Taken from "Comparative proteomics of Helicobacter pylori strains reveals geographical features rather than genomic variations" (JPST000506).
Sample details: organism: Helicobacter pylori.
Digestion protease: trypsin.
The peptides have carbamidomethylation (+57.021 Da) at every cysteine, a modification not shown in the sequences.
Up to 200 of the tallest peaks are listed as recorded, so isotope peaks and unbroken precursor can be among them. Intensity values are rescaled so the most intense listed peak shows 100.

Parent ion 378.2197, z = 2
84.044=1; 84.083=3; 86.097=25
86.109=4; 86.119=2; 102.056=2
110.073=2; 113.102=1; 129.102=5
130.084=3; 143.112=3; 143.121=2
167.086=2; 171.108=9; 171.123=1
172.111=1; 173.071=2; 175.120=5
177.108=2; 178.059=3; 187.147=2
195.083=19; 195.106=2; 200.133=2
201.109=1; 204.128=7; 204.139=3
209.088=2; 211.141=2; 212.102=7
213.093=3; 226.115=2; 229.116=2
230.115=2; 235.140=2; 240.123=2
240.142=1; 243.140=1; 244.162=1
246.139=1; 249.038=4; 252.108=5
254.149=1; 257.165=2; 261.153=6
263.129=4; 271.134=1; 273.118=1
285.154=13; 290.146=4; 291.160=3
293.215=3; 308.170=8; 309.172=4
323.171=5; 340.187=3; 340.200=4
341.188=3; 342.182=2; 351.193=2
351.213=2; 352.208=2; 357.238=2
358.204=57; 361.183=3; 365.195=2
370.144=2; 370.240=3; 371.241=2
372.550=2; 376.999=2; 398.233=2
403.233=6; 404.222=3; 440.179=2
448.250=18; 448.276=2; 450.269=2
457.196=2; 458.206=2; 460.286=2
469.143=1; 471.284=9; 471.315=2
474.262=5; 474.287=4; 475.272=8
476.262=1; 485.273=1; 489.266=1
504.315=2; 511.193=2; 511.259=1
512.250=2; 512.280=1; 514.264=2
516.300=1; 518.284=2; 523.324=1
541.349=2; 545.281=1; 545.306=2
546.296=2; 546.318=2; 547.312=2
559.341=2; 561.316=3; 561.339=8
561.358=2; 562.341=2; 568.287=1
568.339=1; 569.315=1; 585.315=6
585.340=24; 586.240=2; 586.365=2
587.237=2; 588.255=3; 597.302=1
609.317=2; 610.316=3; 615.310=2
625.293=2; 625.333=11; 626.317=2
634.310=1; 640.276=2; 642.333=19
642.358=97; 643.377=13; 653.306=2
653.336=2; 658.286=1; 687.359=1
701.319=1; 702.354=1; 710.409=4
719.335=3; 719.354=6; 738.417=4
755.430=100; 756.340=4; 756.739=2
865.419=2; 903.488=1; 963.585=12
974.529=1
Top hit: IGNLPNK [98%]
Mods: none; Error: -11.8 ppm; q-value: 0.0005
Fragment assignments: [(86.097, "immonium L/I"), (129.102, "y1-H2O"), (130.084, "y1-NH3"), (171.108, "b2"), (172.111, "b2 iso1"), (243.140, "y2-H2O"), (257.165, "a3"), (261.153, "y2"), (285.154, "b3"), (358.204, "y3"), (370.240, "a4"), (398.233, "b4"), (471.284, "y4"), (585.340, "y5"), (609.317, "b6"), (625.333, "y6-NH3"), (642.358, "y6"), (755.430, "prec")]